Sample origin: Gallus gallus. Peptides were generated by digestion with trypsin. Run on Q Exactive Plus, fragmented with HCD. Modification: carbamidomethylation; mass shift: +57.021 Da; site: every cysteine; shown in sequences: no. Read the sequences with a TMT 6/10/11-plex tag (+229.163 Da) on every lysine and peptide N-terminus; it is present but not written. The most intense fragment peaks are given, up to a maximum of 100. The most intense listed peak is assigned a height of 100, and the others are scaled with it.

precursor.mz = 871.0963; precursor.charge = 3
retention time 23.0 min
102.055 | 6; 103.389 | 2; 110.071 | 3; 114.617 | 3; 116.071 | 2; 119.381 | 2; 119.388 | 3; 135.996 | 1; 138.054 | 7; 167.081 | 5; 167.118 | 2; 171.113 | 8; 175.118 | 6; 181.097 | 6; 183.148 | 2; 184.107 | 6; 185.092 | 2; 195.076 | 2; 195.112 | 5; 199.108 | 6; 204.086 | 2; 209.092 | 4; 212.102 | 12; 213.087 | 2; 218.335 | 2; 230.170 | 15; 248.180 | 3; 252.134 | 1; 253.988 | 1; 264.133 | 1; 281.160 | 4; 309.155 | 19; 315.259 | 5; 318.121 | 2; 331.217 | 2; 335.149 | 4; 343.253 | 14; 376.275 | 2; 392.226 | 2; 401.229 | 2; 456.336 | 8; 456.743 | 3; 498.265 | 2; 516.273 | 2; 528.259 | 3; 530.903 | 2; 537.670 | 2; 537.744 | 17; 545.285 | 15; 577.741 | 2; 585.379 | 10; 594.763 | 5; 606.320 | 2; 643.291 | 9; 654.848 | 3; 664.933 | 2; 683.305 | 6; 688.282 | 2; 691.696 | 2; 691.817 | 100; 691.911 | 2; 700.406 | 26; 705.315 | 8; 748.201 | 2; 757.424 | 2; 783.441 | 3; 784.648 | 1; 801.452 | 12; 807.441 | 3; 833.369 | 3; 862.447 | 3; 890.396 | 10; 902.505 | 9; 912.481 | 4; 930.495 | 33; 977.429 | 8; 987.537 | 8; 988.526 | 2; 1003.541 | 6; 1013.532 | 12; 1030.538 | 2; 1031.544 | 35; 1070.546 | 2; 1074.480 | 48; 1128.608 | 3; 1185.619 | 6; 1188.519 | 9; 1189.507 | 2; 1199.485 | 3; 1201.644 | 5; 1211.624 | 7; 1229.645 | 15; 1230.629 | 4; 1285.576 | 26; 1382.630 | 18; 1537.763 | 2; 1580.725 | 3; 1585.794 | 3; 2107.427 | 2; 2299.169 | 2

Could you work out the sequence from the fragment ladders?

The precursor at m/z 871.0963 with charge 3+ has a neutral mass of 2610.267 Da.

Reading from the C-terminal end, the y series starts at water plus a proton (19.018):
y1 175.118: +156.100 = R
y2 335.149: +160.031 = C(+57.02)
y4 545.285: +210.136 = perhaps L/I + P (order unknown)
y5 705.315: +160.030 = C(+57.02)
y6 833.369: +128.054 = Q
y7 890.396: +57.027 = G
y8 977.429: +87.033 = S
y9 1074.480: +97.051 = P
y10 1188.519: +114.039 = N
y11 1285.576: +97.057 = P
y12 1382.630: +97.054 = P
y14 1580.725: +198.095 = perhaps P + T (order unknown)
From the last y ion to the intact peptide (MH+): 1030.55 = residues not identified by this step

b ladder from the N-terminus, baseline proton = 1.007:
b1 343.253: +342.246 = L/I with the terminal +229.16
b2 456.336: +113.083 = L/I
b3 585.379: +129.043 = E
b4 700.406: +115.027 = D
b5 801.452: +101.046 = T
b6 930.495: +129.043 = E
b7 1031.544: +101.049 = T
b9 1229.645: +198.101 = perhaps P + T (order unknown)

The steps fix LLEDTET(198.101 Da)PPNPSGQC(210.136 Da)CR, where a mass stands for residues that they leave open. Any L could be I.

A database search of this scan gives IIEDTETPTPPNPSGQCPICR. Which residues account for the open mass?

- PT: calculated 198.100, observed 198.101
- PI: calculated 210.137, observed 210.136
Peptide mass: 2610.262 Da (calculated).

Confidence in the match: confident
Peak labels:
mz,ion
691.82,y12(2+)
1074.48,y9
1031.54,b7
930.50,b6
1285.58,y11
700.41,b4
309.16,int. PPN
1382.63,y12
537.74,y9(2+)
1229.65,b9
230.17,intact tag
545.29,y4
343.25,b1
801.45,b5
212.10,int. PN
1013.53,b7-H2O
585.38,b3
890.40,y7
643.29,y11(2+)
1188.52,y10
902.51,a6
171.11,int. TP-CO
705.32,y5
977.43,y8
456.34,b2
1211.62,b9-H2O
181.10,int. TP-H2O
683.31,y12-NH3(2+)
175.12,y1
102.06,imm(E)
184.11,int. PN-CO
199.11,int. TP
315.26,a1
594.76,y10(2+)
195.11,int. PP
167.08,int. PS-H2O
1201.64,a9
335.15,y2
912.48,b6-H2O
833.37,y6
783.44,b5-H2O
1580.73,y14
528.26,y4-NH3
185.09,int. PS
318.12,y2-NH3
167.12,int. PP-CO
688.28,y5-NH3